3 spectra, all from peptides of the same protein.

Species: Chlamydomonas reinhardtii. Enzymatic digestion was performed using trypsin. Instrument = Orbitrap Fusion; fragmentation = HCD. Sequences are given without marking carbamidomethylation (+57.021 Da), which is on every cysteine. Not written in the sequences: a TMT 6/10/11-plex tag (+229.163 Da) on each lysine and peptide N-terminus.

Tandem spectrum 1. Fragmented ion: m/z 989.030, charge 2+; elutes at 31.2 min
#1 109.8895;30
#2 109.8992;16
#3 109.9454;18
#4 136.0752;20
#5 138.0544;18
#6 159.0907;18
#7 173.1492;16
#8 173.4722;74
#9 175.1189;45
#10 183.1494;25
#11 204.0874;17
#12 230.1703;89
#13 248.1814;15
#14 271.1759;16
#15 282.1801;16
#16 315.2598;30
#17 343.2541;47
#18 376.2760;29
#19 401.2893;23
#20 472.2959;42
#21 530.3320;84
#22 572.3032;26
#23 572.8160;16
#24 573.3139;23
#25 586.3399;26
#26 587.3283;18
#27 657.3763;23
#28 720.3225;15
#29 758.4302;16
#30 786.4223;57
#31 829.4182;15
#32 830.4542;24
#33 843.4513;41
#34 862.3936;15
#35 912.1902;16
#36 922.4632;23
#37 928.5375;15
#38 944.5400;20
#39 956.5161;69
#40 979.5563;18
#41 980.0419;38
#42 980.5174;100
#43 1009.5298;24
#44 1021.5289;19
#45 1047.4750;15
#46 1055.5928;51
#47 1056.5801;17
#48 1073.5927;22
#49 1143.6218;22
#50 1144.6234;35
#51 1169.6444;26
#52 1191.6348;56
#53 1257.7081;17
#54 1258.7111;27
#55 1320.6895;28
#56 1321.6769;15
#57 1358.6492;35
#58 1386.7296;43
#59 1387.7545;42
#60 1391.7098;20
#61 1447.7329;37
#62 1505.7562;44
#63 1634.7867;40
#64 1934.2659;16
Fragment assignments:
175.1189: y1 +R
401.2893: y3 +IL
530.3320: y4 +E
922.4632: y7 +NYD
1021.5289: y8 +V
1191.6348: y10 +GL
1320.6895: y11 +E
1391.7098: y12 +A
1505.7562: y13 +N
1634.7867: y14 +E
343.2541: b1 +I
472.2959: b2 +E
586.3399: b3 +N
657.3763: b4 +A
786.4223: b5 +E
843.4513: b6 +G
956.5161: b7 +L
1055.5928: b8 +V
1169.6444: b9 +N
1447.7329: b11 +YD
271.1759: y2-NH3
587.3283: y10-H2O^2
315.2598: a1
980.5174: parent-NH3^2
136.0752: Y immonium
230.1703: tag ion
Interpretation: IENAEGLVNYDEILR
ID confidence: secure

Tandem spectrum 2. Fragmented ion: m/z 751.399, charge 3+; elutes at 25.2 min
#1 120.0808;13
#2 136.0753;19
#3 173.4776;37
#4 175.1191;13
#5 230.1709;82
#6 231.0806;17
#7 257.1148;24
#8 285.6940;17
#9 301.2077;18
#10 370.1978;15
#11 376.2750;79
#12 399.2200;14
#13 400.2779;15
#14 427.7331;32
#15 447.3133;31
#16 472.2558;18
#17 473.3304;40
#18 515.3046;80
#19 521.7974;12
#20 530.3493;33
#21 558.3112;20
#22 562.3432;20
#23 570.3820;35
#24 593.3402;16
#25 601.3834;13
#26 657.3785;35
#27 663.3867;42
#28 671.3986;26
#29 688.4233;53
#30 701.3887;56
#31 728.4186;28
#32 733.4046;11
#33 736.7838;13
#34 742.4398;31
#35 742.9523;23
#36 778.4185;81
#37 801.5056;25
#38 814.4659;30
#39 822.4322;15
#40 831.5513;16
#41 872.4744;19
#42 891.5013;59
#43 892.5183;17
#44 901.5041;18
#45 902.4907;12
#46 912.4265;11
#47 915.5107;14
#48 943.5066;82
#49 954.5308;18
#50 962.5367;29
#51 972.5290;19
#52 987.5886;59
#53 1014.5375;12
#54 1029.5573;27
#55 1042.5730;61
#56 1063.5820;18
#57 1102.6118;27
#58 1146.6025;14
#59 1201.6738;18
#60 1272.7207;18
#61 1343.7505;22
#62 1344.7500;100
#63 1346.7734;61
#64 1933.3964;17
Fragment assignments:
376.2750: y1 +K
447.3133: y2 +A
562.3432: y3 +D
663.3867: y4 +T
778.4185: y5 +D
891.5013: y6 +I
962.5367: y7 +A
1063.5820: y8 +T
558.3112: b4
657.3785: b5 +V
728.4186: b6 +A
872.4744: b8 +SG
943.5066: b9 +A
1042.5730: b10 +V
915.5107: a9
230.1709: tag ion
Interpretation: GAEAVASGAVM(+15.99)TAIDTDAK
ID confidence: secure
Probably co-isolated: AVDWISAGPK (2+), giving b2 400.2779, y2 473.3304, b3 515.3046, y3 530.3493, y5 688.4233, b4 701.3887, y6 801.5056, b5 814.4659, b6 901.5041, y7 987.5886, b8 1029.5573, y8 1102.6118, y9 1201.6738

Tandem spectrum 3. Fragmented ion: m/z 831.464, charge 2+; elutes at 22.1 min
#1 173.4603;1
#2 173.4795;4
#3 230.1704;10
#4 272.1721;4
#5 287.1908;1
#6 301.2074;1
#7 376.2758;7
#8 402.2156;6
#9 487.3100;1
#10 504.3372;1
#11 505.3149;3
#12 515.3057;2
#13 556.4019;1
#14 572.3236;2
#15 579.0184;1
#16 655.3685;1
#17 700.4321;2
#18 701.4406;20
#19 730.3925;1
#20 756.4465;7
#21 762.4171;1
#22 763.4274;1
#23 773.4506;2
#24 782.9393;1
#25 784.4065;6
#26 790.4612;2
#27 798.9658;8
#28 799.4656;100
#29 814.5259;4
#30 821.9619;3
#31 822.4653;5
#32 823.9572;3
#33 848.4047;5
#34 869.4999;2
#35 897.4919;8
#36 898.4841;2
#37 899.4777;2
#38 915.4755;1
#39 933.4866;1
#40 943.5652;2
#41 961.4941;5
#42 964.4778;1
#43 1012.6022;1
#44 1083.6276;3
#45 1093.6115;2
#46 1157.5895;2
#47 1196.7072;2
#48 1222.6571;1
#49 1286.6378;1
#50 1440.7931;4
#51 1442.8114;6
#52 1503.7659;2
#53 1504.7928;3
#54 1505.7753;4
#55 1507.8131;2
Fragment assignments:
376.2758: y1 +K
505.3149: y2 +E
701.4406: y4 +PV
814.5259: y5 +I
943.5652: y6 +E
287.1908: b1 +G
402.2156: b2 +D
515.3057: b3 +L
572.3236: b4 +G
848.4047: b6 +M(+15.99)E
961.4941: b7 +I
1157.5895: b9 +PV
1286.6378: b10 +E
1083.6276: y8-CH4SO
1196.7072: y9-CH4SO
784.4065: b6-CH4SO
897.4919: b7-CH4SO
1093.6115: b9-CH4SO
1222.6571: b10-CH4SO
487.3100: a3
933.4866: a7
799.4656: parent-CH4SO^2
822.4653: parent-H2O^2
230.1704: tag ion
Interpretation: GDLGM(+15.99)EIPVEK
ID confidence: secure

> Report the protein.
Pyruvate kinase (CHLRE_05g234700v5, A0A2K3DST4).